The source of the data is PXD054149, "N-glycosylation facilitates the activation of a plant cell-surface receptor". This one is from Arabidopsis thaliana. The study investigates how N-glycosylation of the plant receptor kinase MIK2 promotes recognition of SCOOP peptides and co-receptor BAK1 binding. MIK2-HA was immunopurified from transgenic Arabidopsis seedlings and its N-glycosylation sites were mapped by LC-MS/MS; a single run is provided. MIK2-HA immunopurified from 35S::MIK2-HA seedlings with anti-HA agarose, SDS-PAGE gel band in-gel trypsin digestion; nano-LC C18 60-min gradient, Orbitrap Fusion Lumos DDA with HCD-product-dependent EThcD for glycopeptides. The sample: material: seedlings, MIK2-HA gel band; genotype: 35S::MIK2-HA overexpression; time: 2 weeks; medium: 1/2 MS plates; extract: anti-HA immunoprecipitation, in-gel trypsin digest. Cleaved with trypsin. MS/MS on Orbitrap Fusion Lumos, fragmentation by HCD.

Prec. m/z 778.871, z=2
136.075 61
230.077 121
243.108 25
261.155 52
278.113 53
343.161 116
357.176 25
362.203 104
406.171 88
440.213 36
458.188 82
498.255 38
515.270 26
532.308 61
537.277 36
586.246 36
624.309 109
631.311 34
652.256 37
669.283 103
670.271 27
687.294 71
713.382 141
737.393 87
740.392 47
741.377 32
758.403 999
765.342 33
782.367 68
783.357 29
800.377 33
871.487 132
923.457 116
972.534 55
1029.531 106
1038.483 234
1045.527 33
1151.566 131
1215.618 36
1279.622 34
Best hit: YNQLDGEISSQFR [confident, 99%]
Modified residues: none
Monoisotopic mass: 1555.7267 Da
Matched intensity: 27%
Bonds covered: 7 of 12
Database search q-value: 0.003
Cleavage: one end was not made by the enzyme
Annotated peaks: 1038.483 [y9] | 1151.566 [y10] | 923.457 [y8] | 624.309 [y5] | 406.171 [b3] | 737.393 [y6] | 136.075 [immonium Y] | 278.113 [b2] | 537.277 [y4] | 631.311 [y11-H2O^2] | 1279.622 [y11] | 357.176 [int. QLD]